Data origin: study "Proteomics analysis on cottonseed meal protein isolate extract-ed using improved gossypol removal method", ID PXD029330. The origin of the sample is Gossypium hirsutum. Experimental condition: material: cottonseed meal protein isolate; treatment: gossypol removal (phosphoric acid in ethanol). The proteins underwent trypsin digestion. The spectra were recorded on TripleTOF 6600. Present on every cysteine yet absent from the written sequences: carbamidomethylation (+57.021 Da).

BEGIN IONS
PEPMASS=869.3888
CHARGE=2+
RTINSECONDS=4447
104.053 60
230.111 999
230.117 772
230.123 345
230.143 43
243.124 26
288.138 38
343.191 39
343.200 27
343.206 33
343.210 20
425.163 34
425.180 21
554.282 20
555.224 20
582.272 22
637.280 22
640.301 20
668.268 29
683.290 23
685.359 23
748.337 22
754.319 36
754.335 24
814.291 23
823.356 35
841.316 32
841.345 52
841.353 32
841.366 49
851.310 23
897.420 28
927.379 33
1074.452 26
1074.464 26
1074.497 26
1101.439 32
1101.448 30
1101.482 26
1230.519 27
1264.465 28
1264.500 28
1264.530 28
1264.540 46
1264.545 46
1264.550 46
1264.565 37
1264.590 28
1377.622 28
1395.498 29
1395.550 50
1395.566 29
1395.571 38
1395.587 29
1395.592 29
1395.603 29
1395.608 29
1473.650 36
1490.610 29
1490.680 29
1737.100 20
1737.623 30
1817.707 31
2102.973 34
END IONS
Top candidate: GVMFFGDSPYYMLPN (confidence 0.99)
Monoisotopic mass: 1736.7579 Da | Precursor mass error: +3.0 ppm | Matched intensity: 35% | Bond coverage: 8 of 14 | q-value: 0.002 | Termini: one end was not made by the enzyme
Ion assignments:
  230.111 y2
  343.200 y3
  897.420 y7
  288.138 b3
  582.272 b5
  754.319 b7
  841.353 b8
  1101.482 b10
  1264.530 b11
  1395.571 b12
  823.356 b8-H2O
  554.282 a5
  555.224 internal PYYM
  104.053 M immonium